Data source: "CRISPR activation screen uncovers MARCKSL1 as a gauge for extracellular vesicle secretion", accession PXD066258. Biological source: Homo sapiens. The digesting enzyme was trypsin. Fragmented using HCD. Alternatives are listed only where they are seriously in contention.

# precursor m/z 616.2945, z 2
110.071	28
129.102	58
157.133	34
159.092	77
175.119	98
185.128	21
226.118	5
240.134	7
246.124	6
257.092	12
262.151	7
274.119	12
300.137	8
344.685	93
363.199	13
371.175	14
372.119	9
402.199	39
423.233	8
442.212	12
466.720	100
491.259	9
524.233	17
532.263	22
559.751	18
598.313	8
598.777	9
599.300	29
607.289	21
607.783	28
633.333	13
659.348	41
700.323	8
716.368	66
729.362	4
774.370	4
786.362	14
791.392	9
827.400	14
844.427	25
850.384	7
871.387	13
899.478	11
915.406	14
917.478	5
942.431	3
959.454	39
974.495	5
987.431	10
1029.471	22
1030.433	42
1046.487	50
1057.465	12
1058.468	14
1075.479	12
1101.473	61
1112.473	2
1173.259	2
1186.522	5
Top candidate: IADEDRGNWR
Reliability: almost certain
Modified residues: none
Formula: C51H78N18O18
Share of listed intensity explained: 57%
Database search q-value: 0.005
Residues the ladder does not order: G7-N8
Marked peaks: y1 = 175.119; y4 = 532.263; y5^2 = 344.685; y6^2 = 402.199; y7^2 = 466.720; y8^2 = 524.233; y9^2 = 559.751; b2 = 185.128; b6 = 700.323; b8 = 871.387; b9 = 1057.465; y6-NH3 = 786.362; y7-NH3 = 915.406; y8-NH3 = 1030.433; y9-NH3 = 1101.473; a2 = 157.133; a9 = 1029.471; prec-H2O^2 = 607.289; prec-NH3^2 = 607.783; imm. W = 159.092; b9 M+1 = 1058.468